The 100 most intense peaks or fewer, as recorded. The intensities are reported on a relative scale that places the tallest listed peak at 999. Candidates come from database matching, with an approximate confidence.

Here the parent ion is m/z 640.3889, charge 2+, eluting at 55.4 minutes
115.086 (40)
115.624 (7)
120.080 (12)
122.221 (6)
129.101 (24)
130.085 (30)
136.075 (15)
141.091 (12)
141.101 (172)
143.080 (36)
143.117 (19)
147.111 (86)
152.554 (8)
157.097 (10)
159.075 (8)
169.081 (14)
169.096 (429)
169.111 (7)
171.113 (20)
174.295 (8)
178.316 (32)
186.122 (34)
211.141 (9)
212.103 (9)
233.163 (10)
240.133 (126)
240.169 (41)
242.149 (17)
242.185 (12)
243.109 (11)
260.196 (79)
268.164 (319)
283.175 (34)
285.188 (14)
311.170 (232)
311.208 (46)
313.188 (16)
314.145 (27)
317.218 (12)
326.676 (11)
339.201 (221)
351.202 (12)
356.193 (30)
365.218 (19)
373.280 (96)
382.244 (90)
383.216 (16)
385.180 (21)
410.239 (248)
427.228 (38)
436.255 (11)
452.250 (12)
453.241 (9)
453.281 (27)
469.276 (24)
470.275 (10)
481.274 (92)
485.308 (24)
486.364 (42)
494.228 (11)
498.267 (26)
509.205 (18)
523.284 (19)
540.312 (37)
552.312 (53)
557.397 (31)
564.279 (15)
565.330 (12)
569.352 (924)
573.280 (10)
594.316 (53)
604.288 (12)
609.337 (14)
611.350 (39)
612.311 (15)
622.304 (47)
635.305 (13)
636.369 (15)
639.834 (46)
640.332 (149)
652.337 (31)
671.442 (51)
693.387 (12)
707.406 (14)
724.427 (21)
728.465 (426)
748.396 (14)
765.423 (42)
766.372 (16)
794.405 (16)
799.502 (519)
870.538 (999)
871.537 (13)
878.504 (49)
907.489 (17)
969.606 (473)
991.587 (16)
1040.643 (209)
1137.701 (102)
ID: AAPAVAAGNAIIIK
Chance of being right: 99%
Mods: none | Elemental formula: C58H102N16O16 | Explained intensity: 84% | Backbone bonds with an ion: 12 of 13 | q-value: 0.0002
Peak identities: 115.09 -> a2 | 129.10 -> y1-H2O | 130.09 -> y1-NH3 | 141.10 -> internal-AP-CO | 143.08 -> b2 | 143.12 -> internal-AV-CO | 147.11 -> y1 | 169.10 -> internal-AP | 171.11 -> internal-AV | 240.13 -> b3 | 242.15 -> internal-AVA | 242.19 -> y2-H2O | 243.11 -> internal-AGN | 260.20 -> y2 | 268.16 -> internal-PAV | 283.18 -> a4 | 311.17 -> b4 | 313.19 -> internal-AVAA | 314.15 -> internal-AAGN | 339.20 -> internal-APAV | 356.19 -> internal-GNAI | 373.28 -> y3 | 382.24 -> a5 | 410.24 -> b5 | 453.28 -> a6 | 481.27 -> b6 | 485.31 -> y10++ | 486.36 -> y4 | 552.31 -> b7 | 557.40 -> y5 | 569.35 -> y12++ | 609.34 -> b8 | 671.44 -> y6 | 728.47 -> y7 | 794.41 -> b10 | 799.50 -> y8 | 870.54 -> y9 | 871.54 -> y9 isotope | 907.49 -> b11 | 969.61 -> y10 | 1040.64 -> y11 | 1137.70 -> y12

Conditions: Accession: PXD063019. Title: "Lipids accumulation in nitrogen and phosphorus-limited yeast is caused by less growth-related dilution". Species in the dataset: Yarrowia lipolytica and Rhodotorula toruloides. Sample details: strain: IFO0880; material: cells; method: label-free data-dependent acquisition, Orbitrap Fusion Lumos. Proteins were subjected to digestion with trypsin. Fragmented using HCD.